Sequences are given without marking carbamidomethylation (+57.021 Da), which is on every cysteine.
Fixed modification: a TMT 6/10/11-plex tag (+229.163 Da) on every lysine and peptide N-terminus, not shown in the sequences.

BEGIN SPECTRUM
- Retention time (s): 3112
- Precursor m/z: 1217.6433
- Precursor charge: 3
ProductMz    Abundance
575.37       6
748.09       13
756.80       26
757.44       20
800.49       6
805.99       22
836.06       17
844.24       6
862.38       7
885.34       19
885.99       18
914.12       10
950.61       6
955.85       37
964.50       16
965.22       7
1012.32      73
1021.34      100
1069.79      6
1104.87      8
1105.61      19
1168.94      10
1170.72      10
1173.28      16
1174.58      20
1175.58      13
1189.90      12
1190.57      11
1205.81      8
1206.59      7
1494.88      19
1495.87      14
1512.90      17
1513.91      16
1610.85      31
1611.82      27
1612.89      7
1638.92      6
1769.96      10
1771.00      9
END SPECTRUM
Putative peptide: KQEGPATQVDSAVGTLPATS[Phospho]PQSTSVQAK
Confidence: good
Not ruled out: KQEGPATQVDSAVGTLPAT[Phospho]SPQSTSVQAK - speculative
Chemical formula: C145[13C]12H264N38[15N]3O55P
Matched intensity: 71%
Species: Homo sapiens
Measured neutral mass: 3649.908 Da
Residues the ladder does not order: K1-T7, Q8-S11, P17-A18, T19-S20, P21-V26, Q27-K29
Peak labels, assuming the first:
ion	m/z
y3	575.37
b11++	800.49
y13++	805.99
b12++	836.06
b13++	885.99
b14++	914.12
b15-H2O++	955.85
b15++	964.50
b16-H2O++	1012.32
b16++	1021.34
b18++	1105.61
b7	1170.72
y9	1174.58
y9 isotope	1175.58
b20-H3PO4++	1190.57
b10-H2O	1494.88
b10-H2O isotope	1495.87
b10 or y13-H3PO4	1512.90
y13	1610.85
y13 isotope	1611.82
b13	1769.96
b13 isotope	1771.00

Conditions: This one is from Homo sapiens. Sample conditions: strain: HEK293T; material: cells; extract: phosphopeptide enrichment (Fe-NTA); fraction: 6. Enzymatic digestion was performed using trypsin. Fragmentation: CID; instrument: Orbitrap Fusion Lumos. Fragment m/z values are accurate only to about 0.5.